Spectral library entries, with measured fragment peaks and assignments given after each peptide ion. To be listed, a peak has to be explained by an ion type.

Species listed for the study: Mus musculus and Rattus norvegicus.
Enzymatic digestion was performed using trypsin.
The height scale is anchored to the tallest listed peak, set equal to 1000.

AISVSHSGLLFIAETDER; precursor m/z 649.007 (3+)
120.081 835 immonium F; 157.134 405 a2+; 158.092 40 y1-NH3+; 173.093 61 AE-CO internal; 175.119 181 y1+
185.129 145 b2+; 201.087 64 AE internal; 233.165 176 LF-CO internal; 261.160 131 LF internal; 304.162 735 y2+
520.236 228 y4+; 595.319 47 b6+; 631.260 63 y5-H2O+; 720.316 1000 y6+; 739.376 116 b8+
833.397 401 y7+; 852.459 429 b9+; 928.482 59 y17-H2O++; 965.543 485 b10+; 980.466 172 y8+
1112.614 271 b11+
P(correct): 99%

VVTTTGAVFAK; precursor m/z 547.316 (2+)
129.102 114 y1-H2O+; 130.086 113 y1-NH3+; 147.113 67 y1+; 171.149 1000 a2+; 185.092 64 TT-H2O internal
199.144 355 b2+; 201.124 82 y2-NH3+; 203.102 50 TT internal; 218.149 104 y2+; 300.192 55 b3+
365.218 166 y3+; 464.287 97 y4+; 592.346 192 y6+; 693.390 255 y7+; 794.437 234 y8+
895.489 462 y9+; 994.557 57 y10+
P(correct): 99%

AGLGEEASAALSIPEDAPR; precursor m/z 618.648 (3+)
102.055 22 immonium E; 169.097 32 AP internal; 173.129 56 LS-CO internal; 175.120 49 y1+; 183.113 45 LS-H2O internal
187.072 28 GE internal; 199.107 62 PE-CO internal; 201.123 88 LS internal; 227.103 43 PE internal; 255.145 64 y2-NH3+
272.172 60 y2+; 326.179 23 y3-NH3+; 342.129 42 PED internal; 342.669 317 y6++; 343.209 245 y3+
413.168 44 PEDA internal; 458.235 170 y4+; 539.244 20 b6-H2O+; 557.256 26 b6+; 587.279 150 y5+
628.294 34 b7+; 667.309 29 y6-NH3+; 684.330 1000 y6+; 697.310 51 b8-H2O+; 715.333 23 b8+
768.354 69 b9-H2O+; 786.359 63 b9+; 797.411 41 y7+; 839.381 66 b10-H2O+; 857.394 93 b10+
884.442 82 y8+; 1039.501 31 b12-H2O+; 1040.513 34 b12-H2O+ iso1
P(correct): 99%

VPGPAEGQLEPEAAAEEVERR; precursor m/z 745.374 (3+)
102.055 56 immonium E; 166.114 174 y2++; 169.134 169 a2+; 175.119 113 y1+; 197.129 94 b2+
226.118 69 GPA internal; 254.150 38 b3+; 298.140 95 PAE internal; 323.170 99 PGPA internal; 331.214 51 y2+
355.159 67 GPAE internal; 452.213 100 PGPAE internal; 515.766 52 y9++; 628.814 252 y11++; 660.992 179 y18+++
661.324 390 y18+++ iso1; 679.999 74 y19+++; 693.326 78 y12++; 712.351 683 y20+++; 712.683 1000 y20+++ iso1
749.878 227 y13++; 813.911 79 y14++; 833.905 50 y15-NH3++; 842.417 569 y15++; 898.434 61 y16-NH3++
906.934 315 y16++; 942.462 272 y17++; 990.987 115 y18++; 991.486 174 y18++ iso1; 1019.491 468 y19++
1019.997 730 y19++ iso1; 1068.016 66 y20++; 1068.523 109 y20++ iso1
P(correct): 99%

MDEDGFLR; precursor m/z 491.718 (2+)
102.055 45 immonium E; 104.053 680 immonium M; 120.081 168 immonium F; 158.093 62 y1-NH3+; 175.119 326 y1+
217.081 36 DE-CO internal; 219.080 229 a2+; 227.065 27 DE-H2O internal; 245.077 86 DE internal; 247.075 321 b2+
271.176 86 y2-NH3+; 288.203 128 y2+; 320.124 37 DGF internal; 376.117 31 b3+; 435.272 37 y3+
590.289 36 y5-NH3+; 607.320 386 y5+; 718.351 136 y6-H2O+; 736.361 719 y6+; 833.380 69 y7-H2O+
834.366 49 y7-NH3+; 851.388 1000 y7+
P(correct): 99%